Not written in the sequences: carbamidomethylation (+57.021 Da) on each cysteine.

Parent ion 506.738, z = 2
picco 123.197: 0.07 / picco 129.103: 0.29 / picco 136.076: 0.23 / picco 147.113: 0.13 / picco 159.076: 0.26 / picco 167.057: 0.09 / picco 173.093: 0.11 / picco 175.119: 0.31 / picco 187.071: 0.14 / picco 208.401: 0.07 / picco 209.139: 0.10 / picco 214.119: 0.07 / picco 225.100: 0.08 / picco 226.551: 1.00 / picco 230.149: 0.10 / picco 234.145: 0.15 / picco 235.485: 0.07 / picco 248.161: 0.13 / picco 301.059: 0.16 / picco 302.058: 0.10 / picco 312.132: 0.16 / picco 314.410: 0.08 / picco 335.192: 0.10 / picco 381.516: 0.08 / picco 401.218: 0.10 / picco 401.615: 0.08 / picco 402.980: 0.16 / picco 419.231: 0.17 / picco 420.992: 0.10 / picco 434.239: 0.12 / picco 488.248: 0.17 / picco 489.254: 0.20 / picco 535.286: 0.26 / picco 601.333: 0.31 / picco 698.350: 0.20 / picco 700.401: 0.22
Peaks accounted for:
- y1 +R, 175.119
- y4 +ATS, 434.239
- y5 +T, 535.286
- y6 +Y, 698.350
- b2 +DA, 187.071
- a2, 159.076
- Imm-Y, 136.076
Assignment: DAQYTATSR (0.99)
Modified residues: none
Elemental formula: C41H65N13O17
Monoisotopic mass: 1011.4621 Da
Share of listed intensity explained: 25%
Bond coverage: 5 of 8
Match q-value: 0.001
Neutral mass: 1011.461 Da

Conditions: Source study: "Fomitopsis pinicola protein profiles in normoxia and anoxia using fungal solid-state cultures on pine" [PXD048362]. organism=Fomitopsis pinicola. The enzyme used for digestion was trypsin. Which instrument? Orbitrap Exploris 480.